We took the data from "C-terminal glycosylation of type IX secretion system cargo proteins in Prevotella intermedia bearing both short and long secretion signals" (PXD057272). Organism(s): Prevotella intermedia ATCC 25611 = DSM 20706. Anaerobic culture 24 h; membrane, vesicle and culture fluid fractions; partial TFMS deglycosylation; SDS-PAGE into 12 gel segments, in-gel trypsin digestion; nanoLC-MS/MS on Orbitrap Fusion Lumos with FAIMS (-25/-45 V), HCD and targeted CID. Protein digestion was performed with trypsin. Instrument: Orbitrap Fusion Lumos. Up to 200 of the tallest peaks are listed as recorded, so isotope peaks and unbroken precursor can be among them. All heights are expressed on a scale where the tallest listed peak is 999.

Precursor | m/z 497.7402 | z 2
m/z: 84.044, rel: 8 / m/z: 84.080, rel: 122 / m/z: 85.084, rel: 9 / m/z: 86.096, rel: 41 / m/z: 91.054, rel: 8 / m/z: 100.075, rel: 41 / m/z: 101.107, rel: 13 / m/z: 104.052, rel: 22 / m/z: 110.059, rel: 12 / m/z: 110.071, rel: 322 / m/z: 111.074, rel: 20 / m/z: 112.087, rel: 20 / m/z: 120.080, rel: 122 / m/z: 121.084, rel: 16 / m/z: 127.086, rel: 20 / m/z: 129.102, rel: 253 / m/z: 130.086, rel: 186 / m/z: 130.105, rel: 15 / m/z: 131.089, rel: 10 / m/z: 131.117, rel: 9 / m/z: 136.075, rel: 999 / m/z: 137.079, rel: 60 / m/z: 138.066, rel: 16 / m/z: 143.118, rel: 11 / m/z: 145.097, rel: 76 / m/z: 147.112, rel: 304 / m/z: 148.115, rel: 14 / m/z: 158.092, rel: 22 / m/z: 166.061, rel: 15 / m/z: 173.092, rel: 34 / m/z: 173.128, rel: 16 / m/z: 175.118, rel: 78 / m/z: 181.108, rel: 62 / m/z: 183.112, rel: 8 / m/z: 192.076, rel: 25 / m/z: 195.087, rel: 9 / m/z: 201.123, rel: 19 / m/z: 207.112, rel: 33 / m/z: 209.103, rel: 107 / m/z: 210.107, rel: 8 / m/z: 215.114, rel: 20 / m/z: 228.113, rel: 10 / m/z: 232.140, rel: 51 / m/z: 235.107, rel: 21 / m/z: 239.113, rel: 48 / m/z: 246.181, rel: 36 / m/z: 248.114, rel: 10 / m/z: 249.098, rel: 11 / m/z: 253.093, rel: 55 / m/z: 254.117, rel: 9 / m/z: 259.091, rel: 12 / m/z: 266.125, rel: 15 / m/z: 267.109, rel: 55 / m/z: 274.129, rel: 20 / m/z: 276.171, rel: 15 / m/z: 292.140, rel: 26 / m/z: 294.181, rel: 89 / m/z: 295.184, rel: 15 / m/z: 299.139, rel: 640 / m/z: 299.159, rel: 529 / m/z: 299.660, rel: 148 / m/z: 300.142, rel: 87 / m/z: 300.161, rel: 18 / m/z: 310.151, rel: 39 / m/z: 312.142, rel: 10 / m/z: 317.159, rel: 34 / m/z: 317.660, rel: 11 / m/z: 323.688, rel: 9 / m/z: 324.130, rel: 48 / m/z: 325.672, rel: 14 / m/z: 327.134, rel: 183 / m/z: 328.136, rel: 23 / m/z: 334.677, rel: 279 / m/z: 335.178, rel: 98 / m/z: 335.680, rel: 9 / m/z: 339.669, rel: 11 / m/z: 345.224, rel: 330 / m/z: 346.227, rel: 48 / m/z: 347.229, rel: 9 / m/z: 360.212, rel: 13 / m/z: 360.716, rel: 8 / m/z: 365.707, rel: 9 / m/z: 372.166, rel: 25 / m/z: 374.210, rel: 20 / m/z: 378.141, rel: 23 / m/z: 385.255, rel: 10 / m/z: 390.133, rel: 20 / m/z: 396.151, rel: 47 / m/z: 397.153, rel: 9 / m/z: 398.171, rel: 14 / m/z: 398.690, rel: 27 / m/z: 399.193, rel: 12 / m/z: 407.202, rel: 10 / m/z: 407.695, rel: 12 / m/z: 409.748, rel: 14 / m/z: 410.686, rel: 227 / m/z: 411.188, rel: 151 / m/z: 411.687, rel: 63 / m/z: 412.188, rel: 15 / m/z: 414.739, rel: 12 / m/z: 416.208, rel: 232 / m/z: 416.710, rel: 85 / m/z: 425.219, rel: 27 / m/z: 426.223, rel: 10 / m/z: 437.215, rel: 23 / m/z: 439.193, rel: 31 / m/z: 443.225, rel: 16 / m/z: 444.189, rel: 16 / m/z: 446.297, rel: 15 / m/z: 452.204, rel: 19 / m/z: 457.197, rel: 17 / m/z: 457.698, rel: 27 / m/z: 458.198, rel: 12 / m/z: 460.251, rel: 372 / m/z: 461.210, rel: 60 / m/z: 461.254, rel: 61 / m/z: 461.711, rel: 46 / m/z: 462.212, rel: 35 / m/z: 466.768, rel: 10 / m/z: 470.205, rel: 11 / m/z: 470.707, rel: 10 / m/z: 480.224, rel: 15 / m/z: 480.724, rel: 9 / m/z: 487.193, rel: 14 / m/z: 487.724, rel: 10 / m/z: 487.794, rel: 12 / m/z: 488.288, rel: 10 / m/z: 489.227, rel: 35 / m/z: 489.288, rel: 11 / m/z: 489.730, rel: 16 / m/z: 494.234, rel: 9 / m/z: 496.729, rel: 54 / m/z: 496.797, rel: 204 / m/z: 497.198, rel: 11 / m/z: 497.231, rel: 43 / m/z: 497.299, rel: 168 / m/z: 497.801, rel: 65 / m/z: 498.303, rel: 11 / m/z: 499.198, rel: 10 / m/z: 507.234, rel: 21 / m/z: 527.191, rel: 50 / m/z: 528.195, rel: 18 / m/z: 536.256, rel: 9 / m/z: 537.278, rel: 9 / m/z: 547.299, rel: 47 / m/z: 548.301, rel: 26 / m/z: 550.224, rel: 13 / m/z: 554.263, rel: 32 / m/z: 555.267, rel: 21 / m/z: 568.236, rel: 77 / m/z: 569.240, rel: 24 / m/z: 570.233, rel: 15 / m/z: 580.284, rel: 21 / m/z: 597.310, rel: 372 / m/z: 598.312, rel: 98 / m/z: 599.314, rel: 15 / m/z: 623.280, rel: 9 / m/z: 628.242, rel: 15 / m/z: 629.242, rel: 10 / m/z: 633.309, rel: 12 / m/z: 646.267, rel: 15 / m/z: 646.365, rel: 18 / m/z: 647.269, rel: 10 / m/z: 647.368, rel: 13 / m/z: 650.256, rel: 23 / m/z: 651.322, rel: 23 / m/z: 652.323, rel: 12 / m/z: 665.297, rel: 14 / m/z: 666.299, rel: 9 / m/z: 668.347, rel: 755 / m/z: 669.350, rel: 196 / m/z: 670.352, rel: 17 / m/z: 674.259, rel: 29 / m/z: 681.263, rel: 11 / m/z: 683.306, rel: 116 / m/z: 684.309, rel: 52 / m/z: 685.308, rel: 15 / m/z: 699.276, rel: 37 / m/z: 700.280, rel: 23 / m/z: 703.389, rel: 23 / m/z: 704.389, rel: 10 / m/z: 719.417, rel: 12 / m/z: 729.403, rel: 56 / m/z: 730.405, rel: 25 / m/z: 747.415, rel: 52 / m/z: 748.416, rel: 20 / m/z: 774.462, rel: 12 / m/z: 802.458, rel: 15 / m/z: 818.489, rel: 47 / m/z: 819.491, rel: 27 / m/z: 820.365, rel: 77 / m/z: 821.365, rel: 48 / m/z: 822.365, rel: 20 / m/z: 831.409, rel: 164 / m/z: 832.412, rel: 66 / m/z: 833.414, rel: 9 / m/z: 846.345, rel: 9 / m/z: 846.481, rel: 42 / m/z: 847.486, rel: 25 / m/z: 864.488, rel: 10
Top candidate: YYAHDLGR, probability 0.99
Theoretical neutral mass: 993.4668 Da
Explained intensity: 64%
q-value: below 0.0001
Observed mass: 993.466 Da
Order taken from the database: none
Marked peaks: y1 = 175.118 | y2 = 232.140 | y3 = 345.224 | y4 = 460.251 | y5 = 597.310 | y5²⁺ = 299.159 | y6 = 668.347 | y6²⁺ = 334.677 | y7 = 831.409 | y7²⁺ = 416.208 | b2 = 327.134 | b3 = 398.171 | b5 = 650.256 | b7 = 820.365 | b7²⁺ = 410.686 | y1-NH3 = 158.092 | y2-NH3 = 215.114 | y4-NH3 = 443.225 | y5-NH3 = 580.284 | y6-NH3 = 651.322 | y6-H2O²⁺ = 325.672 | y7-H2O²⁺ = 407.202 | y7-NH3²⁺ = 407.695 | a2 = 299.139 | prec-NH3²⁺ = 489.227 | int AH-CO = 181.108 | int YA-CO = 207.112 | int AH = 209.103 | int YA = 235.107 | int HD = 253.093 | int AHD = 324.130 | int YAH = 372.166 | int AHDL = 437.215 | int YAHD = 487.193 | Imm-L/I = 86.096 | Imm-H = 110.071 | Imm-R-NH3 = 112.087 | Imm-Y = 136.075 | Imm-H 13C = 111.074 | Imm-Y 13C = 137.079 | int AH 13C = 210.107 | y5²⁺ 13C = 299.660 | a2 13C = 300.142 | y5²⁺ 13C2 = 300.161 | b2 13C = 328.136 | y6²⁺ 13C = 335.178 | y6²⁺ 13C2 = 335.680 | y3 13C = 346.227 | y3 13C2 = 347.229 | b7²⁺ 13C = 411.188 | b7²⁺ 13C2 = 411.687 | b7²⁺ 13C3 = 412.188 | y7²⁺ 13C = 416.710 | y4 13C = 461.254 | prec-NH3²⁺ 13C = 489.730 | y5 13C = 598.312 | y5 13C2 = 599.314 | y6-NH3 13C = 652.323 | y6 13C = 669.350 | y6 13C2 = 670.352 | b7 13C = 821.365 | b7 13C2 = 822.365 | y7 13C = 832.412 | y7 13C2 = 833.414
Looks chimeric with: ATHEEMFK [z=2] - y1 = 147.112 | b2 = 173.092 | y2 = 294.181 | b3 = 310.151 | y3 = 425.219 | b4 = 439.193 | y4 = 554.263 | b5 = 568.236 | y5 = 683.306 | b6 = 699.276 | b7 = 846.345